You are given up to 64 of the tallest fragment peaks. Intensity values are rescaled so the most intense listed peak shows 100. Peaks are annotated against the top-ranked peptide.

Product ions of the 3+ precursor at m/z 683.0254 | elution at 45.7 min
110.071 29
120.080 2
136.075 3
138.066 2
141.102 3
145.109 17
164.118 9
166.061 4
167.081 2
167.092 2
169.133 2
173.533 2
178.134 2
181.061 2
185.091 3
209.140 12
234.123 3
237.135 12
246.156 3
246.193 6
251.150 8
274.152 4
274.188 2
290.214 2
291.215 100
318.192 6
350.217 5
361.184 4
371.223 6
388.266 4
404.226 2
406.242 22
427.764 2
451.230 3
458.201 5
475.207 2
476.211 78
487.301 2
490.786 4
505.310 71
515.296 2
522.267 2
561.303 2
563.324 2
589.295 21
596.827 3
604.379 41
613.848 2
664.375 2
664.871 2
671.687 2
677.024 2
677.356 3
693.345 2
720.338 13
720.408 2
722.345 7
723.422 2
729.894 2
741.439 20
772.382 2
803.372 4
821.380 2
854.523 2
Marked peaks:
110.071: immonium H
145.109: whole tag
209.140: int(HV-CO)
237.135: int(HV)
246.156: a1
251.150: int(IH)
274.152: b1
274.188: y1-NH3
291.215: y1
350.217: int(VIH)
361.184: b2
371.223: y5++
406.242: y2
427.764: y6++
451.230: int(HVVD)
458.201: b3-H2O
476.211: b3
487.301: y3-H2O
505.310: y3
561.303: a4
563.324: y9++
589.295: b4
604.379: y4
613.848: y10++
664.375: y11++
664.871: y11++ M+1
677.024: precursor-H2O+++
677.356: precursor-NH3+++
720.338: b5
722.345: b12++
723.422: y5-H2O
729.894: y12++
741.439: y5
803.372: b6-H2O
821.380: b6
854.523: y6
Top hit: [iTRAQ4plex]-ESDIMTTN[Deamidated]GVIHVVDK[iTRAQ4plex] - fairly high, 95%
Molecular formula: C82[13C]6H147N21[15N]2O30S
Calculated mass: 2046.0547 Da
Error: -0.2 ppm
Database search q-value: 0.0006
From protein: Periostin (POSTN, Q15063)
Residues: 611-626
Species: Homo sapiens

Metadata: The sample derives from Homo sapiens. The proteins underwent trypsin digestion. Instrument and fragmentation method: LTQ Orbitrap, HCD.